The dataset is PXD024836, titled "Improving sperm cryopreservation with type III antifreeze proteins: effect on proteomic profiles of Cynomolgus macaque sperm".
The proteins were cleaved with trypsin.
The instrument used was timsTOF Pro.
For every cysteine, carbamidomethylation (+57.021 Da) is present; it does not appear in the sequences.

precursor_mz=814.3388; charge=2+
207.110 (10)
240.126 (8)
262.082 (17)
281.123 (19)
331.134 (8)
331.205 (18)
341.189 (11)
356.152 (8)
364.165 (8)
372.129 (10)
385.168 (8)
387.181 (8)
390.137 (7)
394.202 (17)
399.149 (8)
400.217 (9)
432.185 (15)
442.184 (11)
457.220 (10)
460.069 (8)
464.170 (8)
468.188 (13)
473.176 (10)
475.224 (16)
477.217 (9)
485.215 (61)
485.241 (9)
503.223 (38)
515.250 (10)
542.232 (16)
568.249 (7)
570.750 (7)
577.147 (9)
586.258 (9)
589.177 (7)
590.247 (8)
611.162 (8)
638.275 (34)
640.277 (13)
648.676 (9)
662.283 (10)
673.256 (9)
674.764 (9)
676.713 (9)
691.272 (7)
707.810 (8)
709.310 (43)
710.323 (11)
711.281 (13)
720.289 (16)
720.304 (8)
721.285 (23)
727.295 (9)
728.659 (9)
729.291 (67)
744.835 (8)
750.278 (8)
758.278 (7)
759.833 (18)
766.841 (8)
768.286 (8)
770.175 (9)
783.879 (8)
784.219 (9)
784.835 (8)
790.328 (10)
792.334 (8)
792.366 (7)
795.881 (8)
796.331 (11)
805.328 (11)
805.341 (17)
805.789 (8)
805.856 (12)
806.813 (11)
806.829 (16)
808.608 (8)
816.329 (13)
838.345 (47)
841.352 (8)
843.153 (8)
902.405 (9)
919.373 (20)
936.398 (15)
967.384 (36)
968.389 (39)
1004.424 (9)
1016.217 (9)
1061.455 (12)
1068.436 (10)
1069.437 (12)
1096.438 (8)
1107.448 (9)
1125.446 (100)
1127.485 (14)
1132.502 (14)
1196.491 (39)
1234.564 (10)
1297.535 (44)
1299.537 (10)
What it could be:
1. GICTAGTEEACM[+15.9949]VGR (secure, 99%)
Molecular formula: C62H106N20O25S3
Monoisotopic mass: 1626.6800 Da
Precursor mass error: -10.4 ppm
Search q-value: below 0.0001
Precursor neutral mass: 1626.663 Da
Order not shown by the fragments: G1-I2, C11-M12, V13-R15
Assigned peaks: 1125.446 [y10]; 729.291 [y13²⁺]; 485.215 [b5-H2O]; 838.345 [y7]; 1297.535 [y12]; 709.310 [y6]; 968.389 [y8 iso1]; 1196.491 [y11]; 503.223 [b5]; 967.384 [y8]; 638.275 [y5]; 919.373 [b9]; 331.205 [y3]; 805.341 [parent-H2O²⁺]; 262.082 [internal CT]; 720.289 [y13-H2O²⁺]; 542.232 [b6-H2O]; 432.185 [b4]; 640.277 [y12-H2O²⁺]; 1061.455 [y10-CH4SO]; 1069.437 [y9 iso1]; 790.328 [b8]; 1068.436 [y9]; 1107.448 [y10-H2O]; 331.134 [b3]; 390.137 [internal CTAG]